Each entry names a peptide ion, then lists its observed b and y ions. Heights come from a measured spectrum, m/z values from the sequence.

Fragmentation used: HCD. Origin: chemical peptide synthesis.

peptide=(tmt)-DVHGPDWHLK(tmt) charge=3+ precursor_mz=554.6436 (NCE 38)
291.166 14 b3 2+
313.713 34 y3 2+
319.677 12 b4 2+
345.197 25 b1
368.203 2 b5 2+
376.276 64 y1
406.753 10 y4 2+
425.716 60 b6 2+
444.266 29 b2
464.266 2 y5 2+
489.360 100 y2
512.792 5 y6 2+
518.756 7 b7 2+
541.303 9 y7 2+
581.324 33 b3
587.286 9 b8 2+
609.833 5 y8 2+
626.419 34 y3
638.346 20 b4
643.828 2 b9 2+
659.367 2 y9 2+
812.498 9 y4
850.426 31 b6
927.525 4 y5
1024.578 2 y6
1036.505 6 b7
1081.599 3 y7

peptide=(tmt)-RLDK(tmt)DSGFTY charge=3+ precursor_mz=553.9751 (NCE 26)
182.081 39 y1
193.639 3 b1 2+
283.129 37 y2
307.695 25 b3 2+
486.324 4 b4 2+
543.837 100 b5 2+
574.251 13 y5
615.864 20 b7 2+
689.398 47 b8 2+
739.922 25 b9 2+
1046.536 9 y7

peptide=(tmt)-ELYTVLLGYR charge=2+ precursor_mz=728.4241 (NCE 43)
175.119 71 y1
338.182 9 y2
359.213 100 b1
395.204 17 y3
472.297 47 b2
508.288 12 y4
621.372 11 y5
635.360 40 b3
720.440 10 y6
736.408 65 b4
821.488 12 y7
835.476 46 b5
948.560 19 b6
984.551 13 y8
1061.644 3 b7
1097.635 18 y9
1118.666 2 b8
1281.729 4 b9

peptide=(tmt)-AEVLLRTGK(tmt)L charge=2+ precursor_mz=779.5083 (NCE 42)
301.207 42 b1
430.250 100 b2
456.297 4 b6 2+
458.811 6 y6 2+
489.360 10 y2
515.353 5 y7 2+
529.318 71 b3
535.332 2 b8 2+
546.381 24 y3
564.887 21 y8 2+
629.408 7 y9 2+
642.402 67 b4
647.429 38 y4
713.961 13 b9 2+
755.486 31 b5
803.530 10 y5
911.588 8 b6
916.614 12 y6
1029.698 11 y7
1069.657 6 b8
1128.767 15 y8
1257.809 12 y9

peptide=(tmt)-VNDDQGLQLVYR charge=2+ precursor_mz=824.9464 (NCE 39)
175.119 61 y1
329.239 48 b1
338.182 17 y2
437.251 11 y3
443.282 18 b2
550.335 11 y4
558.308 58 b3
673.335 71 b4
678.393 9 y5
791.477 4 y6
801.394 18 b5
848.499 18 y7
858.415 66 b6
971.500 43 b7
976.557 100 y8
1091.584 55 y9
1099.558 42 b8
1206.611 14 y10
1212.642 18 b9
1311.711 10 b10
1320.654 38 y11
1474.774 12 b11

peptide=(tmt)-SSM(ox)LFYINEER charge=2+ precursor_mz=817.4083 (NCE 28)
175.119 69 y1
304.162 100 y2
317.202 28 b1
404.234 15 b2
433.204 4 y3
547.247 11 y4
551.270 8 b3
660.331 8 y5
664.354 16 b4
811.422 26 b5
823.394 16 y6
970.463 14 y7
974.485 15 b6
1083.547 9 y8
1087.570 10 b7
1317.614 4 y10
1330.655 12 b9
1459.698 5 b10

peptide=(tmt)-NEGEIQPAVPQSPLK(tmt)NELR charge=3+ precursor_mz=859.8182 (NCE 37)
175.119 10 y1
288.203 10 y2
344.213 11 b1
417.246 1 y3
473.256 14 b2
530.277 14 b3
531.289 4 y4
549.845 2 y7 2+
659.320 100 b4
705.917 7 y10 2+
772.404 33 b5
888.546 1 y5
900.462 36 b6
997.515 2 b7
1068.552 4 b8
1098.683 7 y7
1185.715 4 y8
1313.774 2 y9
1410.827 20 y10
1509.895 1 y11
1677.985 3 y13

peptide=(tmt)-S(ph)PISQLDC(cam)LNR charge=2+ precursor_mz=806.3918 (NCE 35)
175.119 32 y1
289.162 7 y2
397.169 87 b1
402.246 7 y3
562.277 100 y4
607.305 12 b3
608.311 5 y10 2+
677.304 11 y5
790.388 11 y6
822.396 3 b5
918.446 11 y7
935.480 3 b6
1005.478 29 y8
1050.507 7 b7
1118.562 7 y9
1215.615 86 y10

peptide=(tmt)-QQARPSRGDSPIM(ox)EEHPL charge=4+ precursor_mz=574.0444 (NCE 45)
229.155 100 y2
351.875 3 b7 3+
357.216 10 b4 2+
358.229 13 b1
366.214 3 y3
409.225 45 b9 3+
438.236 10 b10 3+
449.259 2 b6 2+
470.586 10 b11 3+
486.287 12 b2
508.281 16 b12 3+
527.309 7 b7 2+
555.820 4 b8 2+
557.324 10 b3
613.334 28 b9 2+
656.850 4 b10 2+
705.376 4 b11 2+
713.426 4 b4
761.918 9 b12 2+